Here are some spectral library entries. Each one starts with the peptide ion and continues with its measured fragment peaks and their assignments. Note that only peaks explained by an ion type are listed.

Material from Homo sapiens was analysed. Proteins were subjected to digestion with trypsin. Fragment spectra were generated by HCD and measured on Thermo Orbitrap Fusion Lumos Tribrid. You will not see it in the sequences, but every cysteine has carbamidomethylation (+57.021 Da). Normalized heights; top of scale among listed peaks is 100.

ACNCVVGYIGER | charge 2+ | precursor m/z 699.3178
<pre>
133.043 = 24 [immonium C(cam)]
136.075 = 29 [immonium Y]
175.119 = 23 [y1]
204.081 = 15 [a2]
232.075 = 35 [b2]
320.163 = 11 [int VGY]
344.155 = 12 [y3-NH3]
346.119 = 12 [b3]
361.184 = 22 [y3]
374.149 = 15 [int NCV]
474.267 = 14 [y4]
506.150 = 11 [b4]
694.353 = 92 [y6]
793.421 = 100 [y7]
892.488 = 32 [y8]
1052.522 = 23 [y9]
1166.569 = 17 [y10]
</pre>
Probability: 99%

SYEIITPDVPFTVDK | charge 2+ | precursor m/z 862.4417
<pre>
120.080 = 4 [immonium F]
136.076 = 10 [immonium Y]
147.112 = 3 [y1]
197.128 = 8 [int VP]
199.179 = 4 [int II-CO]
213.086 = 8 [int PD]
215.139 = 17 [int IT]
217.133 = 5 [int PF-CO]
223.107 = 100 [a2]
227.175 = 3 [int II]
243.133 = 7 [int EI]
245.128 = 8 [int PF]
251.102 = 61 [b2]
262.139 = 9 [y2]
293.113 = 9 [int YE]
312.155 = 11 [int PDV]
314.135 = 6 [int TPD]
328.165 = 12 [int PFT-H2O]
346.176 = 18 [int PFT]
361.208 = 6 [y3]
362.134 = 5 [b3-H2O]
380.145 = 81 [b3]
406.197 = 3 [int YEI]
409.211 = 3 [int PDVP]
413.202 = 8 [int TPDV]
445.245 = 9 [int VPFT]
462.255 = 14 [y4]
465.234 = 7 [a4]
475.218 = 4 [b4-H2O]
493.228 = 19 [b4]
556.274 = 4 [int PDVPF]
560.272 = 19 [int PFTVD]
609.325 = 5 [y5]
657.323 = 6 [int PDVPFT]
688.365 = 8 [y6-H2O]
706.376 = 93 [y6]
805.443 = 20 [y7]
920.472 = 5 [y8]
1017.523 = 34 [y9]
1118.569 = 20 [y10]
1231.652 = 8 [y11]
</pre>
Probability: 99%

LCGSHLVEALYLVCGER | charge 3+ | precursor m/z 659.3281
<pre>
110.071 = 7 [immonium H]
133.042 = 7 [immonium C(cam)]
136.075 = 83 [immonium Y]
158.092 = 6 [y1-NH3]
175.118 = 24 [y1]
229.118 = 5 [int VE]
249.159 = 15 [int LY-CO]
277.154 = 12 [int LY]
278.121 = 5 [b5^2]
300.154 = 5 [int VEA]
344.154 = 5 [y3-NH3]
347.100 = 5 [int CGE]
361.182 = 24 [y3]
384.194 = 5 [b7^2]
395.202 = 5 [int GSHL]
442.148 = 6 [int CGSH]
448.717 = 10 [b8^2]
484.237 = 11 [b9^2]
504.187 = 15 [y4-NH3]
521.213 = 78 [y4]
527.240 = 9 [a5]
537.222 = 5 [b5-H2O]
555.233 = 25 [b5]
603.252 = 6 [y5-NH3]
620.280 = 100 [y5]
640.322 = 10 [a6]
668.319 = 25 [b6]
733.364 = 82 [y6]
767.384 = 22 [b7]
896.427 = 94 [b8]
939.465 = 7 [a9]
949.458 = 5 [b9-H2O]
967.463 = 66 [b9]
1009.506 = 10 [y8]
1080.548 = 43 [b10]
1209.590 = 8 [y10]
1243.611 = 11 [b11]
</pre>
Probability: 99%

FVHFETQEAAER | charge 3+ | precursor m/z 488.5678
<pre>
101.071 = 14 [immonium Q]
102.055 = 24 [immonium E]
110.071 = 50 [immonium H]
120.080 = 100 [immonium F]
158.092 = 11 [y1-NH3]
175.118 = 59 [y1]
201.086 = 9 [int EA]
219.148 = 14 [a2]
237.134 = 13 [int VH]
257.139 = 11 [int HF-CO]
285.133 = 23 [int HF]
287.135 = 9 [y2-NH3]
304.161 = 17 [y2]
358.174 = 9 [y3-NH3]
366.192 = 8 [b3-H2O]
375.198 = 53 [y3]
384.202 = 62 [b3]
396.167 = 10 [int HFE-H2O]
414.177 = 8 [int HFE]
446.235 = 74 [y4]
513.244 = 7 [int VHFE]
531.272 = 12 [b4]
557.266 = 15 [y5-H2O]
575.278 = 61 [y5]
660.313 = 20 [b5]
686.310 = 23 [y6-NH3]
703.335 = 8 [y6]
743.349 = 17 [b6-H2O]
761.359 = 9 [b6]
</pre>
Probability: 99%